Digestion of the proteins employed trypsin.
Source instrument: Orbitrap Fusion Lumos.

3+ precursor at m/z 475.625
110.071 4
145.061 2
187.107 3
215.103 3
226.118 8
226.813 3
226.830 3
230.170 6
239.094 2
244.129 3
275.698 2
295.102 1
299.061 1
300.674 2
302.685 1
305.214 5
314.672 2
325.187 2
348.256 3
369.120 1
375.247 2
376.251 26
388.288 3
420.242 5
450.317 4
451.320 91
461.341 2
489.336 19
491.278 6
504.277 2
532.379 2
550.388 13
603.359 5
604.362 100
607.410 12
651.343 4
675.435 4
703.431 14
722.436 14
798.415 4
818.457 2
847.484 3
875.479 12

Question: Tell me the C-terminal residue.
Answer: Lysine, i.e. K.

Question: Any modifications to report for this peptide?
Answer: Yes, specifically a TMTpro tag on the N-terminus, deamidation on N5 and a TMTpro tag on K8.

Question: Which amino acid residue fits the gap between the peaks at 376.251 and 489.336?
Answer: Gap of 113.085 observed, consistent with residue mass 113.084 for leucine or isoleucine (L/I).

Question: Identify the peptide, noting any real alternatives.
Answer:
1) [+304.2071]-AIDVN[+0.9840]GVK[+304.2071]: 99%

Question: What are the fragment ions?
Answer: int. DV-CO 187.107, int. DV 215.103, y2^2 275.698, intact tag 305.214, a1 348.256, b1 376.251, y1 451.320, a2 461.341, b2 489.336, y2-H2O 532.379, y2 550.388, b3 604.362, y3 607.410, a4 675.435, b4 703.431, y4 722.436, b5 818.457, a6 847.484, b6 875.479

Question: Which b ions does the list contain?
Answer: b1, b2, b3, b4, b5 and b6.

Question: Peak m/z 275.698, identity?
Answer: Peak at m/z 275.698, assigned y2^2: the last 2 residues (VK), charge 2+.

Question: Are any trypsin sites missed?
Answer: Missed cleavages: none.

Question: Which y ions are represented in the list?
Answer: y1, y2, y3 and y4.